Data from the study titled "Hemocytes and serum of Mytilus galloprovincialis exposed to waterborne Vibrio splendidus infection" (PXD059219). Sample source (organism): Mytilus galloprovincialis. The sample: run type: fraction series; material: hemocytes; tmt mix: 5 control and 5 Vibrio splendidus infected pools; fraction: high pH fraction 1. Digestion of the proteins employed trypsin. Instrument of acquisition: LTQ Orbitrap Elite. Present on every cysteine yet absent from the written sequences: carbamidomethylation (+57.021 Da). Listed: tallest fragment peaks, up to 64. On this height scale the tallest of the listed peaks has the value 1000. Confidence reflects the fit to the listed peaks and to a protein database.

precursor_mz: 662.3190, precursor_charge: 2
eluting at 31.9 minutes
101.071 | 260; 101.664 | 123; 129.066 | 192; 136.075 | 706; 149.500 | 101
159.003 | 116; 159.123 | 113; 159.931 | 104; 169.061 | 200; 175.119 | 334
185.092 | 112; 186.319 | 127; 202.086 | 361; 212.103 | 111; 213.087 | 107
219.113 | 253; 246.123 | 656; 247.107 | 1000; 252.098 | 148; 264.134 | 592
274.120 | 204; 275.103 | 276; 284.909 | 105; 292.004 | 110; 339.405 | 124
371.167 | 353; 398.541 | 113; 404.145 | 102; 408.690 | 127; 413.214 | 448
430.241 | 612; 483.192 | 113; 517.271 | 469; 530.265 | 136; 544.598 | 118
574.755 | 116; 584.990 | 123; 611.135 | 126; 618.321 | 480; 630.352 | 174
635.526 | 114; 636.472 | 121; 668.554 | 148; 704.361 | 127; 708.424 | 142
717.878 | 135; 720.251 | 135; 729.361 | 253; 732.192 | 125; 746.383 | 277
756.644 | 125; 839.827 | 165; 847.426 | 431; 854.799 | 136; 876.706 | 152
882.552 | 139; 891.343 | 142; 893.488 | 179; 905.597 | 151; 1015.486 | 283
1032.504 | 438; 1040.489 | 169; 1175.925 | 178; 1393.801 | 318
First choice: QYGQTQTSPASR 99%
Mods: none; Mass error: +1.5 ppm; Intensity explained: 42%; Bond coverage: 7 of 11; Protein match: LIM zinc-binding domain-containing protein (MGAL_10B005440, A0A8B6GV25); Residues whose order the peaks leave open: Q1-Y2, G3-Q4, P9-S11
Explained peaks:
101.071	a1
136.075	immonium Y
175.119	y1
185.092	internal SP
264.134	a2
274.120	b2-H2O
275.103	b2-NH3
413.214	y4-NH3
430.241	y4
517.271	y5
618.321	y6
729.361	y7-NH3
746.383	y7
847.426	y8
1015.486	y10-NH3
1032.504	y10